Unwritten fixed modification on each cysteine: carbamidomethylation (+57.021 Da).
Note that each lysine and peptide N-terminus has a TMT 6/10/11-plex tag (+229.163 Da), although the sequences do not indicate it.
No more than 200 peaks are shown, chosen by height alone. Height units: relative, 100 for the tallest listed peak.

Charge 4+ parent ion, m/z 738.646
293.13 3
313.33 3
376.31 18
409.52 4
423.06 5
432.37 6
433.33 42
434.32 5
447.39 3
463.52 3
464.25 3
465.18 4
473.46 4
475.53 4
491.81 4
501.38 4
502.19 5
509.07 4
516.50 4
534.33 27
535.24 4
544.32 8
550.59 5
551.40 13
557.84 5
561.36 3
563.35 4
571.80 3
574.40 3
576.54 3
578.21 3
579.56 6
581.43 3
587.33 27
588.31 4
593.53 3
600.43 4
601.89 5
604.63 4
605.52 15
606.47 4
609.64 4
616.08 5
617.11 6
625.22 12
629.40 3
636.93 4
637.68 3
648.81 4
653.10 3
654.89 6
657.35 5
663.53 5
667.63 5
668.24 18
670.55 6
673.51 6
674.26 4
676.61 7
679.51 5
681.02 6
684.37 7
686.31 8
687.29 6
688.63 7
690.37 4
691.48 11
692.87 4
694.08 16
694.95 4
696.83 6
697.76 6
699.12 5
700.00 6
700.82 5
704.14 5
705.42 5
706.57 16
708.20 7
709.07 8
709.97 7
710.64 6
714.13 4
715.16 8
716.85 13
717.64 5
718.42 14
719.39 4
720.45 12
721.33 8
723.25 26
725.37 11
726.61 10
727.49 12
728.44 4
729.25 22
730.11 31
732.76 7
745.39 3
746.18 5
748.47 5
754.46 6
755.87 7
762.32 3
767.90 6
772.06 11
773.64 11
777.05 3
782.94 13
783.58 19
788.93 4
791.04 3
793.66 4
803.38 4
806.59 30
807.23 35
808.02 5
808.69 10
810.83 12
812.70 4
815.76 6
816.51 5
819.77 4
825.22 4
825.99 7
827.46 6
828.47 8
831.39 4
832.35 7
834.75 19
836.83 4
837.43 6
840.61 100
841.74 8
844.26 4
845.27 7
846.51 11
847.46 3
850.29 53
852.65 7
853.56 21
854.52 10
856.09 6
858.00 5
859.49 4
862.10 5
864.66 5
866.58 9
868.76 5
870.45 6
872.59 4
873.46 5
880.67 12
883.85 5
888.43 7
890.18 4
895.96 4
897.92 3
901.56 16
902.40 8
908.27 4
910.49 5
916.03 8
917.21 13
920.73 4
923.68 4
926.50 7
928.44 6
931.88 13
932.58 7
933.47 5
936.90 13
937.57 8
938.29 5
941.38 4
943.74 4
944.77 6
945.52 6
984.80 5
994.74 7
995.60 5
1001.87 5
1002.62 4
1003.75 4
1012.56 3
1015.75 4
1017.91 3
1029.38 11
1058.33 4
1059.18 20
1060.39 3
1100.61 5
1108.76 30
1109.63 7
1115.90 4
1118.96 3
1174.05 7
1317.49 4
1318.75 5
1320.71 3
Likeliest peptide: DVWDTVGVGDEKIEDVMATGK (near certain)
Molecular formula: C121[13C]12H214N27[15N]3O42S | Monoisotopic mass: 2950.5566 Da | Explained intensity: 15% | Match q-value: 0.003 | From protein: Isoform 3 of Kinesin-like protein KIF1B (KIF1B, O60333-3) | Observed mass: 2950.555 Da
Assignments: 376.31 is y1, 433.33 is y2, 434.32 is y2 iso1, 534.33 is y3, 535.24 is y3 iso1, 587.33 is y4-18, 588.31 is y4-18 iso1, 605.52 is y4, 606.47 is y4 iso1, 718.42 is y5-18, 745.39 is b4, 846.51 is b5, 847.46 is b5 iso1, 880.67 is b12^2+, 936.90 is b13^2+, 1059.18 is b15^2+, 1108.76 is b16^2+

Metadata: This one is from Homo sapiens. Digestion was done with trypsin. Instrument = Orbitrap Fusion Lumos; fragmentation = CID. Fragments were measured at unit resolution, so match them within 0.5 m/z.